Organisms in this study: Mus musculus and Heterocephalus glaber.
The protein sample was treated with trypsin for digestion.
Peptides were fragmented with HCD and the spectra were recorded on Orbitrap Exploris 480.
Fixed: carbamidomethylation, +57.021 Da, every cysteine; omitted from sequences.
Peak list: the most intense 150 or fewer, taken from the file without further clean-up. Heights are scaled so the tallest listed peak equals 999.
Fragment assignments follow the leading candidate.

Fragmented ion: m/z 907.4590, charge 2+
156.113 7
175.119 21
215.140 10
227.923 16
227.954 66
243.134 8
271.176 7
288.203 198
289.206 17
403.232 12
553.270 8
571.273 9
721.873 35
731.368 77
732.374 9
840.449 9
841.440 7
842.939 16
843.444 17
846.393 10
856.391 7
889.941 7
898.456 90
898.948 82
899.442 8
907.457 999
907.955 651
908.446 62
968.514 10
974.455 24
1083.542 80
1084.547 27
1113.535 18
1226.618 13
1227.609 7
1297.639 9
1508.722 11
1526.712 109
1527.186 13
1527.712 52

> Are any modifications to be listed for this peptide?
No reportable modification.

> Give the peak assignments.
175.119 -> y1, 215.140 -> a2, 243.134 -> b2, 271.176 -> y2-NH3, 288.203 -> y2, 289.206 -> y2 isotope, 403.232 -> y3, 571.273 -> b5, 721.873 -> y13^2+, 731.368 -> y6, 732.374 -> y6 isotope, 840.449 -> b7, 842.939 -> y15^2+, 843.444 -> y15^2+ isotope, 846.393 -> y7, 898.456 -> p-H2O^2+, 907.457 -> p^2+, 907.955 -> p^2+ isotope, 968.514 -> b9, 974.455 -> y9, 1083.542 -> b10, 1084.547 -> b10 isotope, 1113.535 -> y10-NH3, 1226.618 -> y11-NH3, 1297.639 -> y12-NH3, 1526.712 -> b14, 1527.712 -> b14 isotope

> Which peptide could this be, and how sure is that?
1. ELEQAIRGADAQEDLR (99%)

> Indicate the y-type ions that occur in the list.
y1, y2, y3, y6, y7, y9, y13 and y15.

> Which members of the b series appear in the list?
b2, b5, b7, b9, b10 and b14.

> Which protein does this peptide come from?
Protein kinase C and casein kinase substrate in neurons protein 1 (Pacsin1, Q61644, Mus musculus), residues 267 to 282 (shared; other genes: 2).